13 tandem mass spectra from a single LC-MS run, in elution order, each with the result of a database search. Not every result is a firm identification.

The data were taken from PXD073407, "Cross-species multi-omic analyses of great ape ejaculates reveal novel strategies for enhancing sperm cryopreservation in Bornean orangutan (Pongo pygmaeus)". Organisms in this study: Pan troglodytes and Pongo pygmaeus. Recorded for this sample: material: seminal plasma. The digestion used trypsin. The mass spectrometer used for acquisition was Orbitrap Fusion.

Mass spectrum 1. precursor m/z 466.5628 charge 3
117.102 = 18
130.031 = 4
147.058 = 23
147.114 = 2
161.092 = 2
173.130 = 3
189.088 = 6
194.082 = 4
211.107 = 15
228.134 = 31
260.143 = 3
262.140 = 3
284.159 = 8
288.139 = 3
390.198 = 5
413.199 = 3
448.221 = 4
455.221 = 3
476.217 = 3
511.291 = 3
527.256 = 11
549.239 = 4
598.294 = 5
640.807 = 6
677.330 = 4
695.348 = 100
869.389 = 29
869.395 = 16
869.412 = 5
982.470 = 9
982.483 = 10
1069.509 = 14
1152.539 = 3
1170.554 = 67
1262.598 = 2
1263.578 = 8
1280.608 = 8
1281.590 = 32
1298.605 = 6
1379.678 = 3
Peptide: VQTSLC[Propionamide]PAHQDK (prob. 90%)
Fragment ions: 147.11 = y1, 161.09 = int(TS-CO), 189.09 = int(TS), 211.11 = b2-NH3, 228.13 = b2, 260.14 = int(LC[Propionamide]-CO), 262.14 = y2, 288.14 = int(LC[Propionamide]), 390.20 = y3, 476.22 = int(TSLC[Propionamide]), 511.29 = b5-H2O, 527.26 = y4, 549.24 = int(PAHQD), 598.29 = y5, 640.81 = y11-H2O²⁺, 677.33 = y6-H2O, 695.35 = y6, 869.40 = y7, 982.48 = y8, 1069.51 = y9, 1152.54 = y10-H2O, 1170.55 = y10, 1280.61 = y11-H2O, 1281.59 = y11-NH3, 1298.61 = y11

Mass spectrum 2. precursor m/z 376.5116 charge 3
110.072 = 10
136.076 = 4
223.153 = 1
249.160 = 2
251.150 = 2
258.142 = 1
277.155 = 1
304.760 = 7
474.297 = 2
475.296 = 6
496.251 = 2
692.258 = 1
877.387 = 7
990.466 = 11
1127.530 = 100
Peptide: HLAELNHQK with a calcium ion in place of two protons (+37.947 Da) (unlocalised) (prob. 40%)
Fragment ions: 110.07 = Imm-H, 223.15 = a2, 251.15 = b2, 258.14 = y2-NH3, 877.39 = y7, 990.47 = y8, 1127.53 = precursor

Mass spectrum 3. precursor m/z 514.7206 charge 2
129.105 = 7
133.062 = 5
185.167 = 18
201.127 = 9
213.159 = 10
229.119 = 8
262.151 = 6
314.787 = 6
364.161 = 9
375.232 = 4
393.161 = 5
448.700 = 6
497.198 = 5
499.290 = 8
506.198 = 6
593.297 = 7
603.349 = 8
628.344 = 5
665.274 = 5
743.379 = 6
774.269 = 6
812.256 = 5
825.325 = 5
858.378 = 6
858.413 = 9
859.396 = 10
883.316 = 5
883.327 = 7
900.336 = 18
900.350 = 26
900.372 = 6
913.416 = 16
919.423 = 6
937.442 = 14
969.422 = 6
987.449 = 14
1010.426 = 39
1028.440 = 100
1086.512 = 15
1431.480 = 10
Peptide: no peptide assigned

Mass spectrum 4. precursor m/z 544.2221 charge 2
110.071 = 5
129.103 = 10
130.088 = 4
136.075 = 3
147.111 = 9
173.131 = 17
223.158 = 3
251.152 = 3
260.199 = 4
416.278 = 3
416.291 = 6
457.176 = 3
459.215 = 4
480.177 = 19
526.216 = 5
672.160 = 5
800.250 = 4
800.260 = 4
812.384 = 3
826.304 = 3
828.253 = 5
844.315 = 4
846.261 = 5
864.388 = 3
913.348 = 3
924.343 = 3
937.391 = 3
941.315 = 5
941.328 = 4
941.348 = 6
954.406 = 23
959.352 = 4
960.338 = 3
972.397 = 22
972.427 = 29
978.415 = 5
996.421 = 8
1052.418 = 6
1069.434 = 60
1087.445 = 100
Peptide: DC[Carbamidomethyl]GSVDGVIK plus a calcium ion in place of two protons (+37.947 Da), site not determined (prob. 90%)
Fragment ions: 129.10 = y1-H2O, 130.09 = y1-NH3, 147.11 = y1, 260.20 = y2, 416.29 = y4, 672.16 = b6, 800.26 = a8, 812.38 = y8, 828.25 = b8, 913.35 = a9, 941.33 = b9, 954.41 = y9-H2O, 972.43 = y9, 1087.45 = precursor

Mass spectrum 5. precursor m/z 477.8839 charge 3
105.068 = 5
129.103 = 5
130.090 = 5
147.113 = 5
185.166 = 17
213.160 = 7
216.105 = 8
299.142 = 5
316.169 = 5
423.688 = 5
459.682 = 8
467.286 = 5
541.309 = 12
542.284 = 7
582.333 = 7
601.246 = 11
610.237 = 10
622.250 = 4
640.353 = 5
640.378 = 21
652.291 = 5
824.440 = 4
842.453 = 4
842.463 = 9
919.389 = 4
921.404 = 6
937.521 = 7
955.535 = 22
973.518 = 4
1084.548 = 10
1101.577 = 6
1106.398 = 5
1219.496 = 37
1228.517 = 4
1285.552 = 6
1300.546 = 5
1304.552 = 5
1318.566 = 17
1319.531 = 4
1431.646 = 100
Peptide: IVLGQEQDSYGGK with a calcium ion in place of two protons (+37.947 Da); the site is not settled (prob. 90%)
Fragment ions: 129.10 = y1-H2O, 147.11 = y1, 185.17 = a2, 213.16 = b2, 601.25 = y11-H2O²⁺, 640.38 = b6, 921.40 = b8, 1106.40 = y10, 1219.50 = y11, 1228.52 = b11, 1285.55 = b12, 1300.55 = y12-H2O, 1318.57 = y12, 1431.65 = precursor

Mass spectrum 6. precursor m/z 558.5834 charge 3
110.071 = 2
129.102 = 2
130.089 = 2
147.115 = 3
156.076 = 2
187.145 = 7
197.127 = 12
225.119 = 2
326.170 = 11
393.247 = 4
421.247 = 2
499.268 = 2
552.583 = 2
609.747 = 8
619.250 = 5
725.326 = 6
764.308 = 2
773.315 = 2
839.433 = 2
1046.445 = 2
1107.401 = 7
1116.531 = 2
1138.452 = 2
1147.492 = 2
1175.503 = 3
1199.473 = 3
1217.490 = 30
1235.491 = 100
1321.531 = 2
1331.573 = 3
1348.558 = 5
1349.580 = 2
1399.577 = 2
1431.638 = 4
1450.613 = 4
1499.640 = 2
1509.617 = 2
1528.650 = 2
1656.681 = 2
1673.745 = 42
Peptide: unidentified

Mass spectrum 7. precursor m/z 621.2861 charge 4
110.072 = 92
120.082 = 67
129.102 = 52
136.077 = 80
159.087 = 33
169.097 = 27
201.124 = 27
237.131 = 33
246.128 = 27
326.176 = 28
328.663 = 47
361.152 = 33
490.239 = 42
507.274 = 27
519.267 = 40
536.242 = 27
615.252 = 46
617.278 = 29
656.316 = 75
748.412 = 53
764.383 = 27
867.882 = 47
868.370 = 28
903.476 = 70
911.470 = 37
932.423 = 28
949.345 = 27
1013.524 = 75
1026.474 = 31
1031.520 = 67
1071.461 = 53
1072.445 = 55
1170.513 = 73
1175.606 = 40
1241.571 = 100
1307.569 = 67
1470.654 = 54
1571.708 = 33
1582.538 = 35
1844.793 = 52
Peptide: KGSFSIQYTYHVDANDHDQTR (prob. 90%)
Fragment ions: 110.07 = Imm-H, 120.08 = Imm-F, 136.08 = Imm-Y, 169.10 = b2-NH3, 201.12 = int(SI), 328.66 = y5²⁺, 490.24 = b5-NH3, 519.27 = y4, 536.24 = y9²⁺, 656.32 = y5, 748.41 = b7, 867.88 = y14²⁺, 868.37 = y7-NH3, 911.47 = b8, 1071.46 = y9, 1170.51 = y10, 1175.61 = b10, 1307.57 = y11, 1470.65 = y12, 1571.71 = y13, 1844.79 = y15-H2O

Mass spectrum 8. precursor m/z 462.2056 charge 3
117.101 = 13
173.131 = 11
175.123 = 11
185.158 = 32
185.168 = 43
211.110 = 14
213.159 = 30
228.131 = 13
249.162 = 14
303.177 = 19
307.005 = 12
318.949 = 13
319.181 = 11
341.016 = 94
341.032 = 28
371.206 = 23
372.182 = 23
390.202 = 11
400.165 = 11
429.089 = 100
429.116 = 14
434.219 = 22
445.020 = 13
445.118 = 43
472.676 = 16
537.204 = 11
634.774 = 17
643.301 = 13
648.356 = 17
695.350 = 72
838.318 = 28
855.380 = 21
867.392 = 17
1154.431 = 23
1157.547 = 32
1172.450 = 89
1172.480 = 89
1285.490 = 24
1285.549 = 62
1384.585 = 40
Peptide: VLVEDDEIMQR and a calcium ion in place of two protons (+37.947 Da), position not fixed by the fragments (prob. 90%)
Fragment ions: 185.17 = a2, 213.16 = b2, 303.18 = y2, 434.22 = y3, 472.68 = y7²⁺, 537.20 = y8²⁺, 838.32 = b7, 1154.43 = y9-H2O, 1172.45 = y9, 1285.55 = y10

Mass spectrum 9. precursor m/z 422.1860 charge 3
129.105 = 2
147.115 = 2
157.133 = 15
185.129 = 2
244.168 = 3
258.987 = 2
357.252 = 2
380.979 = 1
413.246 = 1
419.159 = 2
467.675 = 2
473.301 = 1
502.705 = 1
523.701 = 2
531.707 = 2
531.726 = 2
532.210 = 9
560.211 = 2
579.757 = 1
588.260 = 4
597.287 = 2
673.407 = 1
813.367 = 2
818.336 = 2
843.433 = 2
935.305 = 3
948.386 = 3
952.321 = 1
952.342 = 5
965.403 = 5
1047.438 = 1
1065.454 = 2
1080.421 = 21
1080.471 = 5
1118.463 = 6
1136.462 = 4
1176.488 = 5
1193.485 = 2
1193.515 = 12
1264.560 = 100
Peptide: ALDFAVGEYNK with a calcium ion in place of two protons (+37.947 Da); the site is not settled (prob. 90%)
Fragment ions: 147.12 = y1, 157.13 = a2, 185.13 = b2, 531.71 = y9-H2O²⁺, 532.21 = y9-NH3²⁺, 588.26 = y10-H2O²⁺, 818.34 = y7, 948.39 = y8-NH3, 965.40 = y8, 1080.42 = y9, 1176.49 = y10-NH3, 1193.52 = y10, 1264.56 = precursor

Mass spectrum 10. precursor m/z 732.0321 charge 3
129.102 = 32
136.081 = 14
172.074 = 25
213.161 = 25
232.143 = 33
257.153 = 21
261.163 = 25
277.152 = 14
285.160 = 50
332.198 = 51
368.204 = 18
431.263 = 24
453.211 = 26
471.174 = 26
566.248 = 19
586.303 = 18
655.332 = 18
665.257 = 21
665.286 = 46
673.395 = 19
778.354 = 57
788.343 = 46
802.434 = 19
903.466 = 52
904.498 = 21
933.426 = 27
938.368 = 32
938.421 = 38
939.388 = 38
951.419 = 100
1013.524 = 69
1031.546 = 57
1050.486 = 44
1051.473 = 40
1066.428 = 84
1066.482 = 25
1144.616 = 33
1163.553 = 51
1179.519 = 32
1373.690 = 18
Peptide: KQGGSQSS[Formyl]YVLQTEELVANK (prob. 40%); else KQGGSQS[Formyl]SYVLQTEELVANK (prob. 40%); else KQGGS[Formyl]QSSYVLQTEELVANK (prob. 10%)
The peaks do not settle the modification site.
Fragment ions for the first candidate: 129.10 = y1-H2O, 213.16 = int(VL), 332.20 = y3, 431.26 = y4, 586.30 = b6, 673.40 = y6, 788.34 = b8, 802.43 = y7, 903.47 = y8, 951.42 = b9, 1013.52 = y9-H2O, 1031.55 = y9, 1050.49 = b10, 1144.62 = y10, 1163.55 = b11

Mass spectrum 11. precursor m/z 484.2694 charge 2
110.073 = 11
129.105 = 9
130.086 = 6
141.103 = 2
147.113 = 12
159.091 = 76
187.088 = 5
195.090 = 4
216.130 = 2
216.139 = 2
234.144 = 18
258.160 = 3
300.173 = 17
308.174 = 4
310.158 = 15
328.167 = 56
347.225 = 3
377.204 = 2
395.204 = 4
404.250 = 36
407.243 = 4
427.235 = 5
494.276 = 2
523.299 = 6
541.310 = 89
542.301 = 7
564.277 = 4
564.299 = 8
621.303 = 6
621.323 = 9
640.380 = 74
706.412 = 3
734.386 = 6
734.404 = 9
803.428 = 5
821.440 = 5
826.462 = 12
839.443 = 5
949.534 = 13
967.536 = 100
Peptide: [Formyl]-LWVHGLSK (prob. 85%)
Fragment ions: 110.07 = Imm-H, 130.09 = y1-NH3, 147.11 = y1, 159.09 = Imm-W, 195.09 = int(HG), 234.14 = y2, 300.17 = a2, 308.17 = int(HGL), 310.16 = b2-H2O, 328.17 = b2, 347.23 = y3, 395.20 = int(HGLS), 404.25 = y4, 407.24 = int(VHGL), 427.24 = b3, 523.30 = y5-H2O, 541.31 = y5, 564.30 = b4, 621.32 = b5, 640.38 = y6, 734.40 = b6, 803.43 = b7-H2O, 821.44 = b7, 826.46 = y7, 967.54 = precursor

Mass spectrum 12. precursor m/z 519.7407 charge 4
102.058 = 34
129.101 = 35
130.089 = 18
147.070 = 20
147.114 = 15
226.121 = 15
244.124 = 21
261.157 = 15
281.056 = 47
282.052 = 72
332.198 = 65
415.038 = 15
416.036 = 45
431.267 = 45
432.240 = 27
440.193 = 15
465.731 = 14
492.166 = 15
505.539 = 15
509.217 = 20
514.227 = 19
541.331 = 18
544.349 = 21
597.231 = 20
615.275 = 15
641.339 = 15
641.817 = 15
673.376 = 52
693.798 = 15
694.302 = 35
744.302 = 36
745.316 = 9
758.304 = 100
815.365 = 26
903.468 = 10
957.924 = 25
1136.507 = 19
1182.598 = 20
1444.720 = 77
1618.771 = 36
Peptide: QGGSQSSYVLQTEELVANK, carrying a potassium ion in place of a proton (+37.956 Da) at an undetermined site (prob. 90%)
Fragment ions: 130.09 = y1-NH3, 147.11 = y1, 244.12 = y2-NH3, 261.16 = y2, 332.20 = y3, 431.27 = y4, 440.19 = b5-H2O, 544.35 = y5, 641.34 = y11²⁺, 673.38 = y6, 1182.60 = y10, 1444.72 = y12, 1618.77 = y14

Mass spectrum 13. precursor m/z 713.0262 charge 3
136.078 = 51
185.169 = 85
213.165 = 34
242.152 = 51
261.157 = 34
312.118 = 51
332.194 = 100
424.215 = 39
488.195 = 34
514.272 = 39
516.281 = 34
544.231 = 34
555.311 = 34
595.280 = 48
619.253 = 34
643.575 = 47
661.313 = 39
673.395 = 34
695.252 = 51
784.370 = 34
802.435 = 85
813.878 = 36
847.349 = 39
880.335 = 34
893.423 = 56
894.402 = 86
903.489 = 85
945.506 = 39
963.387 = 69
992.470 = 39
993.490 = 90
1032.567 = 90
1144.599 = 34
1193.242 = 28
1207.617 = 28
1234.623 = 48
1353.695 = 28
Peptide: QGRSQSSYVLQTEELVANK (prob. 90%)
Fragment ions: 136.08 = Imm-Y, 261.16 = y2, 332.19 = y3, 516.28 = y9²⁺, 673.40 = y6, 802.44 = y7, 894.40 = b8, 903.49 = y8, 993.49 = b9, 1144.60 = y10, 1234.62 = b11